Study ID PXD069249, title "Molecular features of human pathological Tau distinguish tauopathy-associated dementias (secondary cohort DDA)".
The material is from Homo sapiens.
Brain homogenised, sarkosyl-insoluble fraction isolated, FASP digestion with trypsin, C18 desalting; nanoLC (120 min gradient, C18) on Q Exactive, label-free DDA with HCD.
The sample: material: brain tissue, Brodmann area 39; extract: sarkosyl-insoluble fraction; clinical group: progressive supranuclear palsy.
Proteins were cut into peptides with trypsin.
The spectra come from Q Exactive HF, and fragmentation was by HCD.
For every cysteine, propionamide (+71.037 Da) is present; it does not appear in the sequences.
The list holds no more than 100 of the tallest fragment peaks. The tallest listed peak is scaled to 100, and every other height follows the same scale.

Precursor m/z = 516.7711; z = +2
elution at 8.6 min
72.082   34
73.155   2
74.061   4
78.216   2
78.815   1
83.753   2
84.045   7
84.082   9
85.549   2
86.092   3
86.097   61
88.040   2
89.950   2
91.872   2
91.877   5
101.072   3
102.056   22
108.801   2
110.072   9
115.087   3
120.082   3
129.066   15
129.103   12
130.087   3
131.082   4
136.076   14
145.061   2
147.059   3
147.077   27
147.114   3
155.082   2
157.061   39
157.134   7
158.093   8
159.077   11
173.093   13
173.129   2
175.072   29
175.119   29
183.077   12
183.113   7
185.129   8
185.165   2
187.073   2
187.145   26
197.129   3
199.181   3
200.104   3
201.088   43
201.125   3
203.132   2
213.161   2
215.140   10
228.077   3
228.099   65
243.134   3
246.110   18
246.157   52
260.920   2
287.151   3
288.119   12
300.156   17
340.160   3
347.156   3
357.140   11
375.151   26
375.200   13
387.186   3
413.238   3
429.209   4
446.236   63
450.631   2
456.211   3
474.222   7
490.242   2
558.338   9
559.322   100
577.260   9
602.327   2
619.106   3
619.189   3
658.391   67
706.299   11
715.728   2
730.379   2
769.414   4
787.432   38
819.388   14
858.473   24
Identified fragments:
mz,ion
175.119,y1 +R
246.157,y2 +A
375.200,y3 +Q[+0.9840]
446.236,y4 +A
559.322,y5 +I
658.391,y6 +V
787.432,y7 +E
858.473,y8 +A
175.072,b2 +SS
246.110,b3 +A
375.151,b4 +E
474.222,b5 +V
158.093,y1-NH3
429.209,y4-NH3
157.061,b2-H2O
228.099,b3-H2O
357.140,b4-H2O
456.211,b5-H2O
147.077,a2
347.156,a4
131.082,internal SA-CO
157.134,internal IA-CO
159.077,internal SA
173.093,internal AE-CO
183.077,internal AE-H2O
185.129,internal IA
185.165,internal VI-CO
201.088,internal AE
213.161,internal VI
288.119,internal SAE
300.156,internal AEV
387.186,internal SAEV
413.238,internal AEVI
72.082,imm V
84.045,imm E-H2O
86.097,imm L/I
102.056,imm E
Putative peptide: SSAEVIAQ[+0.9840]AR
How sure: very strong, 99%
Elemental formula: C42H73N13O17; Precursor error: +2.8 ppm; Backbone bonds with an ion: 8 of 9; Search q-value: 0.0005; Organism: Homo sapiens